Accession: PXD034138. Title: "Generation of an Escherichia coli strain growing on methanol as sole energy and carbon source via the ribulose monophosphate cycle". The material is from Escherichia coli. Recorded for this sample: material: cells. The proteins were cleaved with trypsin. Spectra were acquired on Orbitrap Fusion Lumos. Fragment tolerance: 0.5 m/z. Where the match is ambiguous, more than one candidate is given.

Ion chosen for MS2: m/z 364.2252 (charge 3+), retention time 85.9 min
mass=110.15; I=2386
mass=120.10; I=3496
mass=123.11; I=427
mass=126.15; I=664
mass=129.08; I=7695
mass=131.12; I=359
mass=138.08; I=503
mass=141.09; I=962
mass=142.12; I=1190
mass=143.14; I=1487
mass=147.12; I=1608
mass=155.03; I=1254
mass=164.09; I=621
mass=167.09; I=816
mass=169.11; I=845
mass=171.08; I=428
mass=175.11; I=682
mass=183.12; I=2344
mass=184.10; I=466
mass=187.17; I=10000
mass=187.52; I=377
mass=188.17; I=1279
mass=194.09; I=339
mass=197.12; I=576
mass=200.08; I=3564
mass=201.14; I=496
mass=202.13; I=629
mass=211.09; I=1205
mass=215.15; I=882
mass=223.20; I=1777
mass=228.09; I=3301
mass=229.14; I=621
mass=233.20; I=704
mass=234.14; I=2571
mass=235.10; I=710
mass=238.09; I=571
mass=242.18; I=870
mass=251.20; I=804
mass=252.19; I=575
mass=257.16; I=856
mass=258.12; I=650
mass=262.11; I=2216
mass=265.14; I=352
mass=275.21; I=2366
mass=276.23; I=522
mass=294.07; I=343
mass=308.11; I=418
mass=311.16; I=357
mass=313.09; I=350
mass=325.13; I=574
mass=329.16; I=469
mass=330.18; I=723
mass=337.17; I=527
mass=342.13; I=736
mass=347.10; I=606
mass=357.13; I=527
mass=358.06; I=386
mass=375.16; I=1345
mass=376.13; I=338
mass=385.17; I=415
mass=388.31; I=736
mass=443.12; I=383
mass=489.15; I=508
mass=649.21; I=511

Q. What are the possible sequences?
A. TLNLNFIKK
Match probability: 99%
Lower-ranked matches: none

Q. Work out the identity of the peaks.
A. a2 187.17, y1-H2O 129.08, imm. F 120.10, y2 275.21, y1 147.12, b2 215.15, y2-H2O 257.16, y3 388.31, b3 329.16